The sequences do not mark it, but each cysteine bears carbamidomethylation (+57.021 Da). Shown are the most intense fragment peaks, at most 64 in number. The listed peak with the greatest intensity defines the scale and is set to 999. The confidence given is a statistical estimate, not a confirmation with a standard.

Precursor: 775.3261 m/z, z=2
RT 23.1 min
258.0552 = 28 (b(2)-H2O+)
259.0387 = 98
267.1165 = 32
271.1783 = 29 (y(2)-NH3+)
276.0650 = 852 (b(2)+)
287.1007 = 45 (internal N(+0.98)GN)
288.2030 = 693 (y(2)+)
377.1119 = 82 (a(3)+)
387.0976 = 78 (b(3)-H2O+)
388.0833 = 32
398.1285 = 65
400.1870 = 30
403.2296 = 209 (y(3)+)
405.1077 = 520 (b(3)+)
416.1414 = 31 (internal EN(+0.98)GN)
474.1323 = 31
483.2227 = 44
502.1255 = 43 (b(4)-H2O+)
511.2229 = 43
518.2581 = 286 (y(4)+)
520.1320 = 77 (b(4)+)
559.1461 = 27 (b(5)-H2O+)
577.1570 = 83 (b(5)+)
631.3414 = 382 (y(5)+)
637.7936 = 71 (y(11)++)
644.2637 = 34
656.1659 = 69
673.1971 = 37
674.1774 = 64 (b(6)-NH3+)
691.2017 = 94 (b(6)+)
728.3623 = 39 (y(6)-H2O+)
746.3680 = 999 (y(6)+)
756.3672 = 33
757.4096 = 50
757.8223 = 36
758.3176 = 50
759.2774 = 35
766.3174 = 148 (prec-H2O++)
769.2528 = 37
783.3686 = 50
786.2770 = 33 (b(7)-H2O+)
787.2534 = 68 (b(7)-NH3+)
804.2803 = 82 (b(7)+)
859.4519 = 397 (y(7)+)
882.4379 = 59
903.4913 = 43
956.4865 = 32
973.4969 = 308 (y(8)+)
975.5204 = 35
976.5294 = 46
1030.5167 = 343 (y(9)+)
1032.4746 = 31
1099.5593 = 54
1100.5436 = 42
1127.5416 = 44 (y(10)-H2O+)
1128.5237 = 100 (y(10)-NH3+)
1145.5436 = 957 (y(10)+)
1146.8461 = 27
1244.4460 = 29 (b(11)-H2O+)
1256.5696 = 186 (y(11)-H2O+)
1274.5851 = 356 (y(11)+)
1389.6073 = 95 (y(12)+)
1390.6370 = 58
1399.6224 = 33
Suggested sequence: CDEN(+0.98)GNIDLDDLR
Certainty: confident
Mods: deamidation on N4; Calculated mass: 1548.6362 Da; Precursor mass error: +0.9 ppm; Protein match: Glycine dehydrogenase (decarboxylating) (gcvP, Q1D7X2); Organism: Myxococcus xanthus; Observed mass: 1548.638 Da

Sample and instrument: Organism(s): Myxococcus xanthus DK 1622. The sample: strain: DK1622 background; material: cells. Protease for the digest: trypsin. Tandem mass spectra were obtained on Orbitrap Exploris 480 by means of HCD fragmentation.